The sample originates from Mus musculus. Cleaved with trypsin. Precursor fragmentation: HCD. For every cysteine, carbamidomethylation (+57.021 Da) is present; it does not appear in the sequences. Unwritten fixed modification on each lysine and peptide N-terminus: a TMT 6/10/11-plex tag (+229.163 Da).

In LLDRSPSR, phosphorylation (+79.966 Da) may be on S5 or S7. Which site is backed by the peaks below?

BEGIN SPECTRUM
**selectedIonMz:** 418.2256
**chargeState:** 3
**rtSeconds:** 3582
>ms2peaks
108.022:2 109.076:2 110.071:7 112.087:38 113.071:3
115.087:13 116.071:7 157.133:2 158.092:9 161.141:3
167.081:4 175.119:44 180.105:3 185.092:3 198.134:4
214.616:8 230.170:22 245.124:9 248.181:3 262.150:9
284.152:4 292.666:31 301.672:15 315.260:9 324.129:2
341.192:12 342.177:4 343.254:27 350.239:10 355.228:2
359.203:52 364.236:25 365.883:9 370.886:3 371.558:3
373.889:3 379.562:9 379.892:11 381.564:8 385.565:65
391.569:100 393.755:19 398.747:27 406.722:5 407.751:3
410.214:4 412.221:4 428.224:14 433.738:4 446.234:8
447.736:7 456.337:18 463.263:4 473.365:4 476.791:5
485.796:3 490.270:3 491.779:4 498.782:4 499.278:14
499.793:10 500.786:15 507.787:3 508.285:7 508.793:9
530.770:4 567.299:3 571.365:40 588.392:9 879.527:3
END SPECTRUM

Checked against y2 at 262.150, y3 at 359.203 and b5^2+ at 447.736: S5 fits, no fit for S7. S5 bears the modification, and the peptide is LLDRS(ph)PSR.

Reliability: secure, 99%
Assigned peaks: 175.119: y1 +R; 262.150: y2 +S; 359.203: y3 +P; 180.105: y3^2+; 343.254: b1 +L; 456.337: b2 +L; 571.365: b3 +D; 364.236: b4^2+ +R; 447.736: b5^2+ +S(ph); 158.092: y1-17; 245.124: y2-17; 341.192: y3-18; 342.177: y3-17; 428.224: y4-98; 214.616: y4-98^2+; 292.666: y5-98^2+; 406.722: y7-98^2+; 355.228: b4-18^2+; 398.747: b5-98^2+; 530.770: b7-18^2+; 315.260: a1; 385.565: precursor-98^3+; 412.221: precursor-18^3+; 167.081: int. PS-18; 185.092: int. PS; 112.087: immonium R-17; 230.170: tag ion